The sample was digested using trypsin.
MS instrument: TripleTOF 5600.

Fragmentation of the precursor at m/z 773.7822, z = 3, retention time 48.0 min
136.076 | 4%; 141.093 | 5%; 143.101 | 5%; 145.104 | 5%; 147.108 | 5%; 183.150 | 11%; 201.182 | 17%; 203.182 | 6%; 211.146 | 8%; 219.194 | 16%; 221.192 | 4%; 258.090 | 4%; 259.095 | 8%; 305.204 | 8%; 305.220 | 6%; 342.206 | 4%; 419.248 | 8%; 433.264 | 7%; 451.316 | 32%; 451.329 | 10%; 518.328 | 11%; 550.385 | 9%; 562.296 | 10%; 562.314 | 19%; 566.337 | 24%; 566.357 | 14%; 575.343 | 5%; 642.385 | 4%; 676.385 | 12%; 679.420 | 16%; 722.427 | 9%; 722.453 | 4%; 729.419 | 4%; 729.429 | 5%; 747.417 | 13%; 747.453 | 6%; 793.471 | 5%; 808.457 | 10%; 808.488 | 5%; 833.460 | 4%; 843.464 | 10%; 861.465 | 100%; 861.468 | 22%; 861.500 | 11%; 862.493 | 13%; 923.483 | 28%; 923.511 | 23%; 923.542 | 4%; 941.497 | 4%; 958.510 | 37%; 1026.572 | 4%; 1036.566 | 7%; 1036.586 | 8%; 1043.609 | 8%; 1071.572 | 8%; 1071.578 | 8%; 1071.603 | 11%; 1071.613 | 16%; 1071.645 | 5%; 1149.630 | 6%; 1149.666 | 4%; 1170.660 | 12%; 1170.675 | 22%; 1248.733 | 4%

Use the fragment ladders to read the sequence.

The 3+ precursor at m/z 773.7822 corresponds to a neutral mass of 2318.325 Da.

y series, reading in from the C-terminus, initial value water plus a proton (19.018):
y1 451.316: +432.298 = K(+304.21)
y2 566.337: +115.021 = D
y3 679.420: +113.083 = L/I
y4 808.457: +129.037 = E
y6 1036.586: +228.129 = tentatively D + L/I, or E + V, order unknown
y7 1149.666: +113.080 = L/I
y8 1248.733: +99.067 = V
From the end of the y ladder to the whole peptide (MH+): 1070.60 = a gap that this step does not resolve

Start at 1.007 (a proton) and follow the b series from the N-terminus:
b1 419.248: +418.241 = N with the terminal +304.21
b2 518.328: +99.080 = V
b3 575.343: +57.015 = G
b4 676.385: +101.042 = T
b5 747.417: +71.032 = A
b6 861.468: +114.051 = N
b7 958.510: +97.042 = P
b8 1071.613: +113.103 = L/I
b9 1170.675: +99.062 = V

Sequence with mass gaps: [iTRAQ8plex]-NVGTANPLVL[228.129]ELDK[iTRAQ8plex]. Each L may be isoleucine.

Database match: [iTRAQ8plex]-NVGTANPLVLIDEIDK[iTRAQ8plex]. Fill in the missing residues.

228.129 = ID (calculated 228.111)
Calculated mass 2318.331 Da; observed 2318.325 Da.

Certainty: near certain
Annotation: 419.248 b1, 451.316 y1, 518.328 b2, 566.337 y2, 575.343 b3, 676.385 b4, 679.420 y3, 729.419 b5-H2O, 747.417 b5, 808.457 y4, 843.464 b6-H2O, 861.468 b6, 923.511 y5, 941.497 b7-NH3, 958.510 b7, 1036.586 y6, 1043.609 a8, 1071.613 b8, 1149.666 y7, 1170.675 b9, 1248.733 y8